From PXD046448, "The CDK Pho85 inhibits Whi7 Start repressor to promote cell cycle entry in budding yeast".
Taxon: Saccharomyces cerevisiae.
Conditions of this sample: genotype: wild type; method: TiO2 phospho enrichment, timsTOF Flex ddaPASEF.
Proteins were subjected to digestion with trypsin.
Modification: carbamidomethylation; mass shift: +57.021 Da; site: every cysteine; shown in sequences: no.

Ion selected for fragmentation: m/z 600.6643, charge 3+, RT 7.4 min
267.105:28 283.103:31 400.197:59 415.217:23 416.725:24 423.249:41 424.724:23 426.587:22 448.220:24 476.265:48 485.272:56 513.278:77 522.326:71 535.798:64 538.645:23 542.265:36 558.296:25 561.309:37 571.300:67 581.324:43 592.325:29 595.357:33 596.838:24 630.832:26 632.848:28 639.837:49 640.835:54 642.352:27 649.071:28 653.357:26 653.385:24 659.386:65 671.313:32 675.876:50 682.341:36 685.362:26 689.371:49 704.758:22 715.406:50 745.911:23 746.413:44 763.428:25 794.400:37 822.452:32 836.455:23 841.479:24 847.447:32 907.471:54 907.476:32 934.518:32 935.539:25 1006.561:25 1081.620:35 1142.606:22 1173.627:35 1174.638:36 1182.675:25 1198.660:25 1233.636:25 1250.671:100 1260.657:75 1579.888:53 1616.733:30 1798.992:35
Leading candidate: DAGKIDKHLYHVLYK (prob. 99%)
Mods: none
Chemical formula: C84H130N22O22
Matched intensity: 30%
Cleavages seen: 8 of 14
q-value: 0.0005
Protein: Large ribosomal subunit protein eL19A (RPL19A, P0CX82)
Explained peaks:
522.326	y4
659.386	y5
822.452	y6
935.539	y7
538.645	y13^3
485.272	b5
571.300	b10^2
639.837	b11^2
689.371	b12^2
745.911	b13^2
642.352	y5-17
592.325	y9-17^2
847.447	b8-18
424.724	b8-17^2
1260.657	b11-18
630.832	b11-18^2
400.197	internal YHV